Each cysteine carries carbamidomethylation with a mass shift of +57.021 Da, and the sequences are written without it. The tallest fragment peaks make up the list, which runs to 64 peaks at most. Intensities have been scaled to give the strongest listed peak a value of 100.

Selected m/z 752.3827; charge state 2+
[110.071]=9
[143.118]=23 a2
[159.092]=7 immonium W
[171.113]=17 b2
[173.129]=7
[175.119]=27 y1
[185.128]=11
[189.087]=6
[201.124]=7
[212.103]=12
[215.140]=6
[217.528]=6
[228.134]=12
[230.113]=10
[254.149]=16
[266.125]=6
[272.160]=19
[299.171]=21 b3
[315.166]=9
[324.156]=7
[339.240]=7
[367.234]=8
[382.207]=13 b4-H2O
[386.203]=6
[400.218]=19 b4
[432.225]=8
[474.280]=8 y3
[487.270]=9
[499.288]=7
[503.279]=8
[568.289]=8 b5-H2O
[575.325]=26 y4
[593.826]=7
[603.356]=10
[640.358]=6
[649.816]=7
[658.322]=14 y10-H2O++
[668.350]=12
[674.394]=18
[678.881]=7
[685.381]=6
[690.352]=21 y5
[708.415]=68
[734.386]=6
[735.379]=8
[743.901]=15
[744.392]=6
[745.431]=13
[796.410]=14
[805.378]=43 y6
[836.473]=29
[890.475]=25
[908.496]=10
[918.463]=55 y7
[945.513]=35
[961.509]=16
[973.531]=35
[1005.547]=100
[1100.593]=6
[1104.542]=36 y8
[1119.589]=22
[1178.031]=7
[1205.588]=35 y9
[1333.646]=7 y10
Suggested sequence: AVQTWLDDTGK(gg)R
Estimated probability: 99%
Formula: C64H102N20O22; Precursor error: +2.1 ppm; Protein: Ring finger protein (A0A0F7SJC1); Residues: 163-174; Measured neutral mass: 1502.751 Da

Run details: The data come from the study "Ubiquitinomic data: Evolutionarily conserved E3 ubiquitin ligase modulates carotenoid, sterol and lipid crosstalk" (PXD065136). Organism: Phaffia rhodozyma. Recorded for this sample: strain: CBS 6938; material: cells; time: 12 h culture; extract: K-ε-GG ubiquitin remnant peptide enrichment. The digesting enzyme was trypsin. Spectra from Q Exactive HF-X, fragmentation method HCD.